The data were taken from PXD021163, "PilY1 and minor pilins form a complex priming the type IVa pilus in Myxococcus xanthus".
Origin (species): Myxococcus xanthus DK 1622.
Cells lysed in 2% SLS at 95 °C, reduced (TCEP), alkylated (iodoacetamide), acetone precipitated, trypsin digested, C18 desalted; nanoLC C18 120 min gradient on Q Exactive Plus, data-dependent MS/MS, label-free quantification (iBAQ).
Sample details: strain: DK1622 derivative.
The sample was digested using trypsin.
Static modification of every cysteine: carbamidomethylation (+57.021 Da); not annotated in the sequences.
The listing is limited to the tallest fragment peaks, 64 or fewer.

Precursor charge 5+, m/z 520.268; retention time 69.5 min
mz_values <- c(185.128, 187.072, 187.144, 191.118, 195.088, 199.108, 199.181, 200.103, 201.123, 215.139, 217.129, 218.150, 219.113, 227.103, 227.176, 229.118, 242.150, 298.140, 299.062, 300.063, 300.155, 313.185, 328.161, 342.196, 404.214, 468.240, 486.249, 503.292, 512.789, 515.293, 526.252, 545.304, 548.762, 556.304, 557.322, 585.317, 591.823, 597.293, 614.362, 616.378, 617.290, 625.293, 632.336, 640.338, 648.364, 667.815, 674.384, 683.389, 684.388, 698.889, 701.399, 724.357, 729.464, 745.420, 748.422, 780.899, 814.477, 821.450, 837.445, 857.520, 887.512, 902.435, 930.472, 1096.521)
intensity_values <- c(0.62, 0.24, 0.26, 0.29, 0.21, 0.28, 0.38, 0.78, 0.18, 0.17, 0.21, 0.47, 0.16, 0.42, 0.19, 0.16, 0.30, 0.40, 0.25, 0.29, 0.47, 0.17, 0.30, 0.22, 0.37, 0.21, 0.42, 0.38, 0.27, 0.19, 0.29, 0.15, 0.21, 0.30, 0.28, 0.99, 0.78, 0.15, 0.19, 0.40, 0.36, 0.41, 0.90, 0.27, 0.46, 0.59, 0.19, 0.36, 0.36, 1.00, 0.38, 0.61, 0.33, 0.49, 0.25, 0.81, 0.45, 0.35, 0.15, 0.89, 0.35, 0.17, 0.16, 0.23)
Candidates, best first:
  GAAQPEALDAILLTHGHFDHVGEAK, high, 99%
Formula: C115H177N33O36 | Explained intensity: 31% | Source protein: UPF0173 metal-dependent hydrolase MXAN_1394 (MXAN_1394, Q1DCH2)
Peak assignments: b3 (200.103) | y2-NH3 (201.123) | y2 (218.150) | internal PEA (298.140) | internal ALD (300.155) | b4 (328.161) | y4 (404.214) | internal PEALD (526.252) | y10++ (548.762) | y11++ (617.290) | b7 (625.293) | y6 (640.338) | y12++ (667.815) | y13++ (724.357) | y14++ (780.899) | y15++ (837.445) | y8 (902.435) | y17++ (930.472) | y10 (1096.521)